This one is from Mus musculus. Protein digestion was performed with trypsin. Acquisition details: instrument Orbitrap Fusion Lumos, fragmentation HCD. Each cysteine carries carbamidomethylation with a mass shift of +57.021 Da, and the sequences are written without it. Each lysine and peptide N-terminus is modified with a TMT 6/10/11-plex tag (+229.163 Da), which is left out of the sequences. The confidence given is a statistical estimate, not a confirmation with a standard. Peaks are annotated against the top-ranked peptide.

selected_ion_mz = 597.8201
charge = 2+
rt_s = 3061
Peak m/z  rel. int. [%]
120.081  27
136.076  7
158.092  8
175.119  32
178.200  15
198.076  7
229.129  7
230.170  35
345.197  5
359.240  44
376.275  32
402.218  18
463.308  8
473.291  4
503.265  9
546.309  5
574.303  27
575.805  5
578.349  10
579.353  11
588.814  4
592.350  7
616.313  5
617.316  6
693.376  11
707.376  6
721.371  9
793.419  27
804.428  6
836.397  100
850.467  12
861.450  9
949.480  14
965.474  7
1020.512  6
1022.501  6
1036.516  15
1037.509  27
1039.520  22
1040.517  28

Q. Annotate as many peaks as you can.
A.
| m/z | ion |
|---|---|
| 120.081 | imm(F) |
| 158.092 | y1-NH3 |
| 175.119 | y1 |
| 229.129 | y2-NH3 |
| 230.170 | intact tag |
| 359.240 | y3 |
| 402.218 | b2 |
| 503.265 | b3 |
| 546.309 | a4 |
| 574.303 | b4 |
| 588.814 | parent-H2O 2+ |
| 693.376 | a5 |
| 721.371 | b5 |
| 793.419 | y7 |
| 836.397 | b6 |
| 949.480 | b7 |
| 1020.512 | b8 |

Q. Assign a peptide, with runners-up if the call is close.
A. GDTAFDLAR (0.99)

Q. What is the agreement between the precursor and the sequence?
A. Theoretical m/z = 597.8194, thus error = +1.1 ppm.